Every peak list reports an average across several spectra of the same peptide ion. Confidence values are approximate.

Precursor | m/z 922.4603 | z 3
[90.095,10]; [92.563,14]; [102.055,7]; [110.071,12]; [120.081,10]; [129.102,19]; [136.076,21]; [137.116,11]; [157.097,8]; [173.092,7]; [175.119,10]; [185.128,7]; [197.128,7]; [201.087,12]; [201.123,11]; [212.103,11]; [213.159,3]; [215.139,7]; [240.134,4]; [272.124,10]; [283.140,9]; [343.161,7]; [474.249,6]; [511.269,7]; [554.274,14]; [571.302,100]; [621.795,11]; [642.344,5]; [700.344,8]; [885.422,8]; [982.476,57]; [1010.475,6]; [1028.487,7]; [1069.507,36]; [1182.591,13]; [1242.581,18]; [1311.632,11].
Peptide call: EALEKAEEAGVDLVEISPNAEPPVCR, confident
Calculated monoisotopic mass: 2764.3589 Da | Intensity explained: 79% | Bonds covered: 13 of 25 | From protein: Translation initiation factor IF-3 (infC, P0A707) | Residues: 41-66 | Organism: Escherichia coli
Peak identities:
175.119,y1 +R
474.249,y4 +PVC
700.344,y6 +EP
885.422,y8 +NA
982.476,y9 +P
1069.507,y10 +S
1182.591,y11 +I
1311.632,y12 +E
201.087,b2 +EA
571.302,b5 +LEK
642.344,b6 +A
1028.487,b10
1242.581,b12 +VD
621.795,b12++
1010.475,b10-H2O
102.055,a1
173.092,a2
129.102,int(GV-CO)
157.097,int(GV)
185.128,int(AL)
197.128,int(PV)
201.123,int(IS)
212.103,int(PN)
213.159,int(LV)
272.124,int(GVD)
283.140,int(PNA)
343.161,int(AGVD)

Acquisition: The specimen is from Escherichia coli. Ions fragmented via HCD.